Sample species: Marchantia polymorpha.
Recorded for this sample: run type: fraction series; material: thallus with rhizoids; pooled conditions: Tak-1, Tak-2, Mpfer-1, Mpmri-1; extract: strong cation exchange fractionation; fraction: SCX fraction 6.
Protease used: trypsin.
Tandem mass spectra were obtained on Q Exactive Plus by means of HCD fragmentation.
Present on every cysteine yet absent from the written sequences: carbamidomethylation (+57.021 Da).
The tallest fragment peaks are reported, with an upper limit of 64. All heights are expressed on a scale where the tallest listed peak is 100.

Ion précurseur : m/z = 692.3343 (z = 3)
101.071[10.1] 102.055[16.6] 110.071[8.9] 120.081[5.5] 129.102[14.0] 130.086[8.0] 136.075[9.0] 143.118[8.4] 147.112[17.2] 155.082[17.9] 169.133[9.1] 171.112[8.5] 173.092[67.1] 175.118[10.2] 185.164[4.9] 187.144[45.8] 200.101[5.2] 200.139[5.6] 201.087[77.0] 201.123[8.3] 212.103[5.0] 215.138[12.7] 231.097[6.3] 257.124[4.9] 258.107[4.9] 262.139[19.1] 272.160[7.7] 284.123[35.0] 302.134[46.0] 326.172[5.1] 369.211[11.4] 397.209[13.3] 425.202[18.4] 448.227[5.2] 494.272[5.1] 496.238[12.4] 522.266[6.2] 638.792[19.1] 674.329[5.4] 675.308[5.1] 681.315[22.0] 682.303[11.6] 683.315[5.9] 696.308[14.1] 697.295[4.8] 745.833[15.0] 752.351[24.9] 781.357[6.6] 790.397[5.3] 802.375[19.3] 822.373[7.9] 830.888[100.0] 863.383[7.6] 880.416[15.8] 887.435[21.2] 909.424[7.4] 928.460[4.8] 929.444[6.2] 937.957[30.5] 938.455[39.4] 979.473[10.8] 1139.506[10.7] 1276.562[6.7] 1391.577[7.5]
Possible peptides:
* AETIGLVDHCVQAGQAYDK, almost certain
Modifications: only the fixed ones
Mass error: +1.0 ppm
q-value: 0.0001
Assignments: 147.112 = y1 +K; 262.139 = y2 +D; 425.202 = y3 +Y; 496.238 = y4 +A; 681.315 = y6 +GQ; 752.351 = y7 +A; 880.416 = y8 +Q; 979.473 = y9 +V; 1139.506 = y10 +C; 1276.562 = y11 +H; 638.792 = y11 2+; 1391.577 = y12 +D; 696.308 = y12 2+; 745.833 = y13 2+ +V; 802.375 = y14 2+ +L; 830.888 = y15 2+ +G; 887.435 = y16 2+ +I; 937.957 = y17 2+ +T; 201.087 = b2 +AE; 302.134 = b3 +T; 129.102 = y1-H2O; 130.086 = y1-NH3; 863.383 = y8-NH3; 822.373 = y15-NH3 2+; 929.444 = y17-NH3 2+; 284.123 = b3-H2O; 397.209 = b4-H2O; 173.092 = a2; 143.118 = internal IG-CO; 171.112 = internal IG; 187.144 = internal TI-CO; 200.101 = internal QA; 215.138 = internal TI; 231.097 = internal ET; 257.124 = internal QAG; 272.160 = internal TIG; 101.071 = immonium Q; 102.055 = immonium E; 110.071 = immonium H; 136.075 = immonium Y; 938.455 = y17 2+ isotope